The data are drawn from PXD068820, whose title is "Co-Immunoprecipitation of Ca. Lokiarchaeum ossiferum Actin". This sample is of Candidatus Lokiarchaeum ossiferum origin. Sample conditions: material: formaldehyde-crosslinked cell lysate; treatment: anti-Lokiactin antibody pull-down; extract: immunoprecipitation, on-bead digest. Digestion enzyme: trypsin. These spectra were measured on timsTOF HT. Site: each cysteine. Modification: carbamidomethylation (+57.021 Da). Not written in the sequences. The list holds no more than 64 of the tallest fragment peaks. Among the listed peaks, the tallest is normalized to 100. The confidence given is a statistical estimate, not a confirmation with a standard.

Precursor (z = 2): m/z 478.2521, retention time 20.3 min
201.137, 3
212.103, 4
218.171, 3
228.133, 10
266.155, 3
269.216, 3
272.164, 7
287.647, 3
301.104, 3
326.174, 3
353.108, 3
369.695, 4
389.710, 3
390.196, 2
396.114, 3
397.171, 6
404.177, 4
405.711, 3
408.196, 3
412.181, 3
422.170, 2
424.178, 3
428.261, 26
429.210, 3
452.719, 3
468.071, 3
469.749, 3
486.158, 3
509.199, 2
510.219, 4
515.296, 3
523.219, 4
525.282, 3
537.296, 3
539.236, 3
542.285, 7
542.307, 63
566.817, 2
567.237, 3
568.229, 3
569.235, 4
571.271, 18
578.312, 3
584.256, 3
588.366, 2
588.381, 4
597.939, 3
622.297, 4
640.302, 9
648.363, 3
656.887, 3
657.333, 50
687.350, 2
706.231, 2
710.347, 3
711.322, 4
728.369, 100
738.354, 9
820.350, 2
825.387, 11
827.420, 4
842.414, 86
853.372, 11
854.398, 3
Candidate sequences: {"INADNGVPR": "99%"}
PTMs: none
Chemical formula: C39H66N14O14
Calculated monoisotopic mass: 954.4883 Da
Error: +1.4 ppm
Intensity explained: 65%
Backbone bonds with an ion: 5 of 8
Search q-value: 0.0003
Protein: Uncharacterized protein (NEF87_000065, A0ABY6HJS5)
Residues: 27-35
Organism: Candidatus Lokiarchaeum
Measured neutral mass: 954.490 Da
Ions assigned:
201.137, 3 = ?
212.103, 4 = ?
218.171, 3 = ?
228.133, 10 = b_2
266.155, 3 = ?
269.216, 3 = ?
272.164, 7 = ?
287.647, 3 = ?
301.104, 3 = ?
326.174, 3 = ?
353.108, 3 = ?
369.695, 4 = ?
389.710, 3 = ?
390.196, 2 = ?
396.114, 3 = ?
397.171, 6 = b_4-NH3
404.177, 4 = ?
405.711, 3 = ?
408.196, 3 = ?
412.181, 3 = ?
422.170, 2 = ?
424.178, 3 = ?
428.261, 26 = y_4
429.210, 3 = ?
452.719, 3 = ?
468.071, 3 = ?
469.749, 3 = ?
486.158, 3 = ?
509.199, 2 = ?
510.219, 4 = ?
515.296, 3 = ?
523.219, 4 = ?
525.282, 3 = y_5-NH3
537.296, 3 = ?
539.236, 3 = ?
542.285, 7 = ?
542.307, 63 = y_5
566.817, 2 = ?
567.237, 3 = ?
568.229, 3 = b_6-NH3
569.235, 4 = ?
571.271, 18 = ?
578.312, 3 = ?
584.256, 3 = ?
588.366, 2 = ?
588.381, 4 = ?
597.939, 3 = ?
622.297, 4 = ?
640.302, 9 = y_6-NH3
648.363, 3 = ?
656.887, 3 = ?
657.333, 50 = y_6
687.350, 2 = ?
706.231, 2 = ?
710.347, 3 = ?
711.322, 4 = ?
728.369, 100 = y_7
738.354, 9 = ?
820.350, 2 = ?
825.387, 11 = y_8-NH3
827.420, 4 = ?
842.414, 86 = y_8
853.372, 11 = ?
854.398, 3 = ?